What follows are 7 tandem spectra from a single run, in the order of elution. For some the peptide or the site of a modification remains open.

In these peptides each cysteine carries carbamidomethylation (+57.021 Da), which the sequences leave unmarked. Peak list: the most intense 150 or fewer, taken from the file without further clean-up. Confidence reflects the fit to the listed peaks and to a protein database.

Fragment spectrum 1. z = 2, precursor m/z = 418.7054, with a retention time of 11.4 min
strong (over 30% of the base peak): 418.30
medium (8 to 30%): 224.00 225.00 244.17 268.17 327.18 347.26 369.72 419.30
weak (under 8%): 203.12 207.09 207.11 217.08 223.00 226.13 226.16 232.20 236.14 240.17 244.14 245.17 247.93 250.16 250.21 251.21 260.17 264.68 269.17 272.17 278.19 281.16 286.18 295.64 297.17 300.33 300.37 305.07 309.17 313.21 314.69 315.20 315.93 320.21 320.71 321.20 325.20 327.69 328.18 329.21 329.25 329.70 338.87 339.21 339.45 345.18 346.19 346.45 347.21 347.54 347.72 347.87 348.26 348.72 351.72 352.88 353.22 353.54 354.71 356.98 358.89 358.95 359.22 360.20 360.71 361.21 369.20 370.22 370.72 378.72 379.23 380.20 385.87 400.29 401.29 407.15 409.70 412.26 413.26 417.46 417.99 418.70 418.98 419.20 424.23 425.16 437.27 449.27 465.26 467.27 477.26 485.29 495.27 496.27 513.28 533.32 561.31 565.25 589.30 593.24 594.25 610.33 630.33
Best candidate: RST[Phospho]PAPK (0.70); RS[Phospho]TPAPK (0.20)
These differ only in where the modification sits.
Protein: E3 ubiquitin-protein ligase UBR5 (UBR5, O95071)
Marked peaks (top candidate): 226.13 is b2-H2O, 226.16 is y2-H2O, 244.14 is b2, 244.17 is y2, 245.17 is y2 M+1, 315.20 is y3, 327.18 is b3-H3PO4, 328.18 is b3-H3PO4 M+1, 369.72 is p-H3PO4++, 370.22 is p-H3PO4++ M+1, 370.72 is p-H3PO4++ M+2, 407.15 is b3-H2O, 409.70 is p-H2O++, 412.26 is y4, 413.26 is y4 M+1, 424.23 is b4-H3PO4, 425.16 is b3, 495.27 is b5-H3PO4, 496.27 is b5-H3PO4 M+1, 565.25 is a5, 593.24 is b5, 594.25 is b5 M+1

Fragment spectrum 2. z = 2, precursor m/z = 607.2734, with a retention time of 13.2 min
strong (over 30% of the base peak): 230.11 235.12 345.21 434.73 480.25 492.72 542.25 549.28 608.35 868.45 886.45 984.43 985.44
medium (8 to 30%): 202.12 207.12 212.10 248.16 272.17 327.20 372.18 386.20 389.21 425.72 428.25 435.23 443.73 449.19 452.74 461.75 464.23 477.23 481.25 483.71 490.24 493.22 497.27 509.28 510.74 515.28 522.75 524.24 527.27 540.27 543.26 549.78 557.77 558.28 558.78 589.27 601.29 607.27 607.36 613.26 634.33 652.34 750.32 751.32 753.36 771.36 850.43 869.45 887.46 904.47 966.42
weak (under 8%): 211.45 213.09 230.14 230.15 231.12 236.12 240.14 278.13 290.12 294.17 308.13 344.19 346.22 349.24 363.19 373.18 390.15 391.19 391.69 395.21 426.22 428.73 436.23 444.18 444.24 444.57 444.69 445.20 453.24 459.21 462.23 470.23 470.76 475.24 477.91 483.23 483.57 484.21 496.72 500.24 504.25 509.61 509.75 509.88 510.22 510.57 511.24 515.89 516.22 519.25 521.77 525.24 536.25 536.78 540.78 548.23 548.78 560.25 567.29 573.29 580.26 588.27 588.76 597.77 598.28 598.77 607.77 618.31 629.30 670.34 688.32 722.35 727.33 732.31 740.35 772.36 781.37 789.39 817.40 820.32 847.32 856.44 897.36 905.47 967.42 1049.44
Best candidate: TQPHHST[Phospho]PTK (0.95)
Monoisotopic mass: 1212.5289 Da
Backbone bonds with an ion: 6 of 9
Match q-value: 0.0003
Protein: General transcription factor 3C polypeptide 1 (GTF3C1, Q12789)
Marked peaks: 202.12 is a2, 207.12 is int(PH-CO), 212.10 is b2-H2O, 213.09 is b2-NH3, 230.11 is b2, 230.15 is y2-H2O, 231.12 is b2 M+1, 235.12 is int(PH), 236.12 is int(PH) M+1, 248.16 is y2, 327.20 is y3-H2O, 345.21 is y3, 346.22 is y3 M+1, 372.18 is int(PHH), 373.18 is int(PHH) M+1, 395.21 is y7-H3PO4++, 428.25 is y4-H3PO4, 436.23 is a4, 443.73 is y8-H3PO4++, 459.21 is int(PHHS), 464.23 is b4, 483.71 is y8-H2O++, 484.21 is y8-H2O++ M+1, 492.72 is y8++, 493.22 is y8++ M+1, 500.24 is int(QPHH), 515.28 is y5-H3PO4, 548.23 is y9-NH3++, 558.28 is p-H3PO4++, 558.78 is p-H3PO4++ M+1, 573.29 is a5, 601.29 is b5, 607.27 is p++, 613.26 is y5, 652.34 is y6-H3PO4, 688.32 is b6, 732.31 is y6-H2O, 750.32 is y6, 751.32 is y6 M+1, 771.36 is b7-H3PO4, 772.36 is b7-H3PO4 M+1, 886.45 is y8-H3PO4, 887.46 is y8-H3PO4 M+1, 966.42 is y8-H2O, 967.42 is y8-H2O M+1, 984.43 is y8, 985.44 is y8 M+1

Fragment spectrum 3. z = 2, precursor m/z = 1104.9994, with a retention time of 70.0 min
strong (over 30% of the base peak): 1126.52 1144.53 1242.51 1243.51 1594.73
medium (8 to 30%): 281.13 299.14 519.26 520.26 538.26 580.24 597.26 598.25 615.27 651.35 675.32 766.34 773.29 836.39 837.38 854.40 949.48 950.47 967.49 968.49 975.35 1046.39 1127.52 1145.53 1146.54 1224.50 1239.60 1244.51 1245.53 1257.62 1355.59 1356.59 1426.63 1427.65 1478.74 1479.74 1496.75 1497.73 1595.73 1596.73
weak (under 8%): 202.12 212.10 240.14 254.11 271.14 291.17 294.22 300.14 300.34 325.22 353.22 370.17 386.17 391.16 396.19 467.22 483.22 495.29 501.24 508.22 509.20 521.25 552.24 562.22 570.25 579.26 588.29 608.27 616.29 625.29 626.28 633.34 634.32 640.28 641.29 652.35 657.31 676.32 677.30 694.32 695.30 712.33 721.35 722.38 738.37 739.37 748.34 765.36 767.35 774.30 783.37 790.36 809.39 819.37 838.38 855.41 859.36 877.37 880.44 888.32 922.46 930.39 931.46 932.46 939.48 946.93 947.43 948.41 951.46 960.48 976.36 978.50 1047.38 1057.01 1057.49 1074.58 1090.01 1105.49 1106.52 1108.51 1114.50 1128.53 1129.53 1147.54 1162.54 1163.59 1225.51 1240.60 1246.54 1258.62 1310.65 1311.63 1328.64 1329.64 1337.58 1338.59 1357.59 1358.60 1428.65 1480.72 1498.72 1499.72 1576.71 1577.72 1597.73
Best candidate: AASSPSNPAALPVASDSS[Phospho]PMGSK (0.80); AASSPSNPAALPVASDS[Phospho]SPMGSK (0.15)
These differ only in where the modification sits.
Protein: Retinoic acid-induced protein 1 (RAI1, Q7Z5J4)
Marked peaks (top candidate): 202.12 is a3, 212.10 is b3-H2O, 240.14 is int(PAA), 291.17 is y3, 299.14 is b4-H2O, 300.14 is b4-H2O M+1, 353.22 is int(PAAL), 370.17 is int(SNPA), 386.17 is int(SPSN), 396.19 is b5-H2O, 483.22 is b6-H2O, 519.26 is y5, 520.26 is y5 M+1, 538.26 is int(PSNPAA), 588.29 is y6-H3PO4, 597.26 is b7-H2O, 598.25 is b7-NH3, 615.27 is b7, 675.32 is y7-H3PO4, 676.32 is y7-H3PO4 M+1, 694.32 is b8-H2O, 695.30 is b8-NH3, 712.33 is b8, 765.36 is b9-H2O, 766.34 is b9-NH3, 767.35 is b9-NH3 M+1, 773.29 is y7, 783.37 is b9, 836.39 is b10-H2O, 837.38 is b10-NH3, 838.38 is b10-NH3 M+1, 854.40 is b10, 855.41 is b10 M+1, 877.37 is y9-H3PO4, 888.32 is y8, 946.93 is y19++, 947.43 is y19++ M+1, 948.41 is y10-H3PO4, 949.48 is b11-H2O, 950.47 is b11-NH3, 967.49 is b11, 968.49 is b11 M+1, 975.35 is y9, 1046.39 is y10, 1144.53 is y12-H3PO4, 1145.53 is y12-H3PO4 M+1, 1146.54 is y12-H3PO4 M+2, 1147.54 is y12-H3PO4 M+3, 1224.50 is y12-H2O, 1225.51 is y12-H2O M+1, 1242.51 is y12, 1243.51 is y12 M+1, 1244.51 is y12 M+2, 1257.62 is y13-H3PO4, 1258.62 is y13-H3PO4 M+1, 1337.58 is y13-H2O, 1355.59 is y13, 1356.59 is y13 M+1, 1357.59 is y13 M+2, 1358.60 is y13 M+3, 1426.63 is y14, 1427.65 is y14 M+1, 1428.65 is y14 M+2, 1496.75 is y16-H3PO4, 1576.71 is y16-H2O, 1577.72 is y16-H2O M+1, 1594.73 is y16, 1595.73 is y16 M+1, 1596.73 is y16 M+2, 1597.73 is y16 M+3

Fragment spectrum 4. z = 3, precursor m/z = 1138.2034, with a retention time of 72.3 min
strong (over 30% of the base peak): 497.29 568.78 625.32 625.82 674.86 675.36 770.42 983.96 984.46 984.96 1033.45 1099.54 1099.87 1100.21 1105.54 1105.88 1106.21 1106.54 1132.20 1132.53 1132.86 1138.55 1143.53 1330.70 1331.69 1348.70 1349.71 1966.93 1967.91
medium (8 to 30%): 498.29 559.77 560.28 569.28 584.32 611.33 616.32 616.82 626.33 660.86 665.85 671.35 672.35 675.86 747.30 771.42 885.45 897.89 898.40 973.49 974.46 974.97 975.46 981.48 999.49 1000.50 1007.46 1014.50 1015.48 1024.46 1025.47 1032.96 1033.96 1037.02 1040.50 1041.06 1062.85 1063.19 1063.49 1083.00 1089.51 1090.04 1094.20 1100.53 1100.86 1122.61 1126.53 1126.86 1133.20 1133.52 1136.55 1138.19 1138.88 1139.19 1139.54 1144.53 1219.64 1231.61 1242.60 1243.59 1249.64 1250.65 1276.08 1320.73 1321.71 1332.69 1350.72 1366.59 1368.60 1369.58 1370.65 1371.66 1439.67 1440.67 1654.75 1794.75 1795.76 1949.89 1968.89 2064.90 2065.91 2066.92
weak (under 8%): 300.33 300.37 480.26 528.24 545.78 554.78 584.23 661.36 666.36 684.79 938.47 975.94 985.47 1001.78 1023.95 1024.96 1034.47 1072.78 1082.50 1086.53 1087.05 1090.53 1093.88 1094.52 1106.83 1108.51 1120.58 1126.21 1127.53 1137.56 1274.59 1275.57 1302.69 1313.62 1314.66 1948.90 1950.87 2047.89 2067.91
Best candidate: EPGRPTPTYHLVPNTSQS[Phospho]QVEEDVSSPPQR (0.90)
Monoisotopic mass: 3411.5732 Da
Backbone bonds with an ion: 14 of 29
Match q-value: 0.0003
Protein: Y+L amino acid transporter 2 (SLC7A6, Q92536)
Marked peaks: 480.26 is y4-NH3, 497.29 is y4, 498.29 is y4 M+1, 528.24 is int(PNTSQ), 559.77 is b10-H2O++, 560.28 is int(PTPTY), 568.78 is b10++, 569.28 is b10++ M+1, 584.32 is y5, 616.32 is b11-H2O++, 616.82 is b11-H2O++ M+1, 625.32 is b11++, 625.82 is b11++ M+1, 626.33 is b11++ M+2, 665.85 is b12-H2O++, 666.36 is b12-H2O++ M+1, 671.35 is y6, 672.35 is y6 M+1, 674.86 is b12++, 675.36 is b12++ M+1, 675.86 is b12++ M+2, 770.42 is y7, 771.42 is y7 M+1, 885.45 is y8, 938.47 is b17++, 981.48 is b9-H2O, 983.96 is y18-H3PO4++, 984.46 is y18-H3PO4++ M+1, 984.96 is y18-H3PO4++ M+2, 999.49 is b9, 1000.50 is b9 M+1, 1014.50 is y9, 1023.95 is y18-H2O++, 1032.96 is y18++, 1033.45 is y18++ M+1, 1033.96 is y18++ M+2, 1034.47 is y18++ M+3, 1037.02 is b19-H3PO4++, 1090.04 is y20-H3PO4++, 1105.54 is p-H3PO4+++, 1105.88 is p-H3PO4+++ M+1, 1106.21 is p-H3PO4+++ M+2, 1106.54 is p-H3PO4+++ M+3, 1126.53 is b20-H2O++, 1132.20 is p-H2O+++, 1132.53 is p-H2O+++ M+1, 1132.86 is p-H2O+++ M+2, 1133.20 is p-H2O+++ M+3, 1136.55 is b10, 1137.56 is b10 M+1, 1143.53 is y10, 1242.60 is y11, 1249.64 is b11, 1250.65 is b11 M+1, 1330.70 is b12-H2O, 1348.70 is b12, 1349.71 is b12 M+1, 1350.72 is b12 M+2, 1370.65 is y12, 1371.66 is y12 M+1, 1439.67 is y13-H3PO4, 1440.67 is y13-H3PO4 M+1, 1966.93 is y18-H3PO4, 2047.89 is y18-NH3, 2064.90 is y18, 2065.91 is y18 M+1, 2066.92 is y18 M+2

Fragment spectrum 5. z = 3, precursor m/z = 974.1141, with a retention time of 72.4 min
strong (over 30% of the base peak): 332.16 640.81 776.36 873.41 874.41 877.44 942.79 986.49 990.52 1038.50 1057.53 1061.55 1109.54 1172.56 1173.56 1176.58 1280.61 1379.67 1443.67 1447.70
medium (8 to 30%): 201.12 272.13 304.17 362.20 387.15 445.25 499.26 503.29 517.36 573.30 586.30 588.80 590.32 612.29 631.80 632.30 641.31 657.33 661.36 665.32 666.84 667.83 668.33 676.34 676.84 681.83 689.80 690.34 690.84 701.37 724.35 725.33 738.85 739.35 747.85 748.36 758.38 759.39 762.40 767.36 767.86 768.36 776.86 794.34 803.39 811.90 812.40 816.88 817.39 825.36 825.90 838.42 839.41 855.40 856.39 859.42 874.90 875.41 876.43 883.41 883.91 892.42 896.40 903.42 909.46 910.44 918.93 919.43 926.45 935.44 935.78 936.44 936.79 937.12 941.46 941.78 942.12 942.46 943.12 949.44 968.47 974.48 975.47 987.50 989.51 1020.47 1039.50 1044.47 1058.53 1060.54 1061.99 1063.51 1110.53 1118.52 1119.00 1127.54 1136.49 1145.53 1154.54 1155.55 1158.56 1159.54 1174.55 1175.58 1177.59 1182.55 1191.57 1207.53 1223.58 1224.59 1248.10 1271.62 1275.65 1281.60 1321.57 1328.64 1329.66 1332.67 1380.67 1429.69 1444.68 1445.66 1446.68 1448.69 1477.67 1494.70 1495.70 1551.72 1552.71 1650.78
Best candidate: YS[Phospho]VLQQHAEANGVDGVDALDTASHTNK (0.99)
Monoisotopic mass: 2919.3036 Da
Backbone bonds with an ion: 16 of 26
Protein: Sortilin (SORT1, Q99523)
Marked peaks: 272.13 is int(AEA), 332.16 is b3-H3PO4, 362.20 is y3, 387.15 is int(DGVD), 445.25 is b4-H3PO4, 499.26 is y4, 573.30 is b5-H3PO4, 586.30 is y5, 612.29 is b11-H3PO4++, 640.81 is b12-H3PO4++, 641.31 is b12-H3PO4++ M+1, 657.33 is y6, 689.80 is b12++, 690.34 is b13-H3PO4++, 690.84 is b13-H3PO4++ M+1, 701.37 is b6-H3PO4, 747.85 is b14-H3PO4++, 748.36 is b14-H3PO4++ M+1, 758.38 is y7, 759.39 is y7 M+1, 776.36 is b15-H3PO4++, 776.86 is b15-H3PO4++ M+1, 825.36 is b15++, 825.90 is b16-H3PO4++, 838.42 is b7-H3PO4, 839.41 is b7-H3PO4 M+1, 855.40 is y8-H2O, 856.39 is y8-NH3, 873.41 is y8, 874.41 is y8 M+1, 874.90 is b16++, 875.41 is y8 M+2, 883.41 is b17-H3PO4++, 883.91 is b17-H3PO4++ M+1, 909.46 is b8-H3PO4, 918.93 is b18-H3PO4++, 919.43 is b18-H3PO4++ M+1, 941.46 is p-H3PO4+++, 968.47 is y9-H2O, 986.49 is y9, 987.50 is y9 M+1, 1038.50 is b9-H3PO4, 1039.50 is b9-H3PO4 M+1, 1057.53 is y10, 1058.53 is y10 M+1, 1109.54 is b10-H3PO4, 1110.53 is b10-H3PO4 M+1, 1136.49 is b9, 1154.54 is y11-H2O, 1155.55 is y11-NH3, 1172.56 is y11, 1173.56 is y11 M+1, 1207.53 is b10, 1223.58 is b11-H3PO4, 1224.59 is b11-H3PO4 M+1, 1271.62 is y12, 1280.61 is b12-H3PO4, 1321.57 is b11, 1328.64 is y13, 1329.66 is y13 M+1, 1379.67 is b13-H3PO4, 1380.67 is b13-H3PO4 M+1, 1443.67 is y14, 1444.68 is y14 M+1, 1477.67 is b13, 1494.70 is b14-H3PO4, 1495.70 is b14-H3PO4 M+1, 1551.72 is b15-H3PO4, 1552.71 is b15-H3PO4 M+1, 1650.78 is b16-H3PO4

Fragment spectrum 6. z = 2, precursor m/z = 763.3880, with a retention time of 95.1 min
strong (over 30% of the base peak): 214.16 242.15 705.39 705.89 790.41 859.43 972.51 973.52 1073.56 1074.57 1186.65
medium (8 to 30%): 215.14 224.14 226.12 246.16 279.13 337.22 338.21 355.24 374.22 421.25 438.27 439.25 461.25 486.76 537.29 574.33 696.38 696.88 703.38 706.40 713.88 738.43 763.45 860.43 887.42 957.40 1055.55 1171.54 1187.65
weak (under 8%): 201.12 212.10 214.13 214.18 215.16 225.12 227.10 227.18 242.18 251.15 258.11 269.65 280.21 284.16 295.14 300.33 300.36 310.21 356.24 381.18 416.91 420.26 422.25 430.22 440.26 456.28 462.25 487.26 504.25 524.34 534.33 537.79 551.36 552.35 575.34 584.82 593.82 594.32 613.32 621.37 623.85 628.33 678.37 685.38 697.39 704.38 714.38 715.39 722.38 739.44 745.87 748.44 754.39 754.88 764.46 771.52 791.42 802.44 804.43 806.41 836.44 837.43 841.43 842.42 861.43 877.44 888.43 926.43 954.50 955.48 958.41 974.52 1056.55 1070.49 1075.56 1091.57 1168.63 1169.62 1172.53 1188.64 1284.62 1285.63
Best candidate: QLLTLS[Phospho]SELSQAR (0.99)
Monoisotopic mass: 1524.7549 Da
Backbone bonds with an ion: 10 of 12
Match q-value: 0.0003
Protein: Ezrin (EZR, P15311)
Marked peaks: 201.12 is int(LS), 214.16 is a2, 215.14 is int(LT), 215.16 is a2 M+1, 224.14 is b2-H2O, 225.12 is b2-NH3, 227.18 is int(LL), 242.15 is b2, 246.16 is y2, 337.22 is b3-H2O, 338.21 is b3-NH3, 355.24 is b3, 356.24 is b3 M+1, 374.22 is y3, 430.22 is y8-H3PO4++, 438.27 is b4-H2O, 439.25 is b4-NH3, 440.26 is b4-NH3 M+1, 456.28 is b4, 461.25 is y4, 462.25 is y4 M+1, 486.76 is y9-H3PO4++, 487.26 is y9-H3PO4++ M+1, 537.29 is y10-H3PO4++, 537.79 is y10-H3PO4++ M+1, 551.36 is b5-H2O, 552.35 is b5-NH3, 574.33 is y5, 575.34 is y5 M+1, 593.82 is y11-H3PO4++, 594.32 is y11-H3PO4++ M+1, 703.38 is y6, 704.38 is y6 M+1, 754.39 is p-H2O++, 754.88 is p-NH3++, 790.41 is y7, 791.42 is y7 M+1, 859.43 is y8-H3PO4, 860.43 is y8-H3PO4 M+1, 861.43 is y8-H3PO4 M+2, 957.40 is y8, 958.41 is y8 M+1, 972.51 is y9-H3PO4, 973.52 is y9-H3PO4 M+1, 974.52 is y9-H3PO4 M+2, 1070.49 is y9, 1073.56 is y10-H3PO4, 1074.57 is y10-H3PO4 M+1, 1075.56 is y10-H3PO4 M+2, 1171.54 is y10, 1172.53 is y10 M+1, 1186.65 is y11-H3PO4, 1187.65 is y11-H3PO4 M+1, 1284.62 is y11, 1285.63 is y11 M+1

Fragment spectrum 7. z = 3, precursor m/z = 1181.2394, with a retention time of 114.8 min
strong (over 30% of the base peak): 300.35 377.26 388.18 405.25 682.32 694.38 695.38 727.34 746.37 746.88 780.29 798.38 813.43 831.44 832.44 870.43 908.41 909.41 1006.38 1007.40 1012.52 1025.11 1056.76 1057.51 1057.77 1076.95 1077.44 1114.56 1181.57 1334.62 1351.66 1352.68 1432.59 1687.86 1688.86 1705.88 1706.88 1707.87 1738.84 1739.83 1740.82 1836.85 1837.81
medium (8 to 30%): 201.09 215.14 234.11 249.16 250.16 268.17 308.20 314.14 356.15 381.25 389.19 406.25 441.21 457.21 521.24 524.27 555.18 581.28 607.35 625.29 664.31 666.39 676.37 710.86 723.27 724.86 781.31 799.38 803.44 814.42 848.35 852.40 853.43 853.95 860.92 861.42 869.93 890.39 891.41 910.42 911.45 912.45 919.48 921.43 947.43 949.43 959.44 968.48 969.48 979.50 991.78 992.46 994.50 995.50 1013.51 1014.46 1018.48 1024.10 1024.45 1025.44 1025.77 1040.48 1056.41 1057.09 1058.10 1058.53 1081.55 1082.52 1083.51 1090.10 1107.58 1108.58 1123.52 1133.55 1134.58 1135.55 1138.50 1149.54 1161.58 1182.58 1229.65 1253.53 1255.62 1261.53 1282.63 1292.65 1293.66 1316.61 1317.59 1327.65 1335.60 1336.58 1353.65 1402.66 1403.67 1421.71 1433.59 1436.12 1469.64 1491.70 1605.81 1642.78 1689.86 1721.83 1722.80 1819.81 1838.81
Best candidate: SPEPLGLPQSQSAQALTPPPIPNGSAPEGPAS[Phospho]PGSQ (0.90)
Monoisotopic mass: 3540.6774 Da
Backbone bonds with an ion: 14 of 35
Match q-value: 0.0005
Protein: Serine/threonine-protein phosphatase 6 regulatory subunit 1 (PPP6R1, Q9UPN7)
Marked peaks: 234.11 is y2, 268.17 is int(PLG), 308.20 is int(PPI), 314.14 is b3, 381.25 is int(PLGL), 388.18 is y4, 389.19 is y4 M+1, 405.25 is int(PPPI), 406.25 is int(PPPI) M+1, 441.21 is int(PQSQ), 457.21 is y5-H3PO4, 524.27 is b5, 555.18 is y5, 607.35 is int(PEPLGL), 625.29 is y7-H3PO4, 676.37 is b7-H2O, 682.32 is y8-H3PO4, 694.38 is b7, 695.38 is b7 M+1, 723.27 is y7, 780.29 is y8, 908.41 is y10-H3PO4, 909.41 is y10-H3PO4 M+1, 910.42 is y10-H3PO4 M+2, 919.48 is b9, 1006.38 is y10, 1123.52 is y13-H3PO4, 1134.58 is b11, 1292.65 is b13, 1334.62 is y15-H3PO4, 1432.59 is y15, 1433.59 is y15 M+1, 1687.86 is b17-H2O, 1688.86 is b17-H2O M+1, 1689.86 is b17-H2O M+2, 1705.88 is b17, 1706.88 is b17 M+1, 1707.87 is b17 M+2, 1738.84 is y19-H3PO4, 1739.83 is y19-H3PO4 M+1, 1819.81 is y19-NH3, 1836.85 is y19

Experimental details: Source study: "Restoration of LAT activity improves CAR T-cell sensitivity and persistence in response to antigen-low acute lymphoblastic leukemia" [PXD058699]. Material from Homo sapiens was analysed. Recorded for this sample: strain: Jurkat (CD22BBz CAR clone) co-incubated with NALM6; material: cells; time: 15 min co-incubation; extract: phosphopeptides (TiO2 and Fe-NTA enrichment); fraction: high pH fraction 11. Enzymatic digestion was performed using trypsin. These are HCD spectra acquired on Q Exactive HF-X.